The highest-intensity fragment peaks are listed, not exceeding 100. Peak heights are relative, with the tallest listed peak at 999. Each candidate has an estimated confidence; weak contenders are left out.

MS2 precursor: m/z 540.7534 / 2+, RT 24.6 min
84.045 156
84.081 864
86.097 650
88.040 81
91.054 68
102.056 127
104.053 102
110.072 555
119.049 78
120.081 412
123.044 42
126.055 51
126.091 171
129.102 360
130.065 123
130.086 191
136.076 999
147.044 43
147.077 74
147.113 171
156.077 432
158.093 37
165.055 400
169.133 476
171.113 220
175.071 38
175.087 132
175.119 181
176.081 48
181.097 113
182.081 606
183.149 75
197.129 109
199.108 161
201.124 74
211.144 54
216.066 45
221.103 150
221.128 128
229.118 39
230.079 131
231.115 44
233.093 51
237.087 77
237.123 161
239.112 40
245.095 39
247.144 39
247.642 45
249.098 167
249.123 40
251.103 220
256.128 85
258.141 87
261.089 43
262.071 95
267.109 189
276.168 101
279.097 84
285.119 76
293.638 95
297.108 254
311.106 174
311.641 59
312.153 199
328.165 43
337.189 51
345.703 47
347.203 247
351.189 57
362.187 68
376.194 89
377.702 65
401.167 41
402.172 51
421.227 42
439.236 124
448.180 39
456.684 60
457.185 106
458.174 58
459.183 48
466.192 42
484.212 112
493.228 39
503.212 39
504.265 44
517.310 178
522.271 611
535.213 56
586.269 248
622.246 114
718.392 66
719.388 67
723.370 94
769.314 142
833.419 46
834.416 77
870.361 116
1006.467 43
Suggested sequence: IPTFSSYEH [98%]
Modifications: none
Elemental formula: C50H69N11O16
Precursor mass error: -0.1 ppm
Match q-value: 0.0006
Organism: Drosophila melanogaster
Observed mass: 1079.492 Da
Peptide ends: one end was not made by the enzyme
Order taken from the database: none
Marked peaks: {"imm. Y": 136.076, "imm. L/I": 86.097, "imm. H": 110.072, "y1": 156.077, "imm. F": 120.081, "y2-H2O": 267.109, "imm. E-H2O": 84.045, "y6": 769.314, "imm. E": 102.056, "y7": 870.361, "y5": 622.246, "y8^2": 484.212, "y2": 285.119, "a2": 183.149, "y4": 535.213, "b2": 211.144, "y3": 448.180}

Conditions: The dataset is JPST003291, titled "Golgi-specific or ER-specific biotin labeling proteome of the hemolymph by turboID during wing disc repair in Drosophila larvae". The biological material was derived from Drosophila melanogaster. Experimental condition: material: larval hemolymph; genotype: fat body Mgat2-V5-TurboID (Golgi-targeted); treatment: wing disc ablation. Enzyme: trypsin. Fragmentation was carried out by HCD, with Q Exactive as the instrument.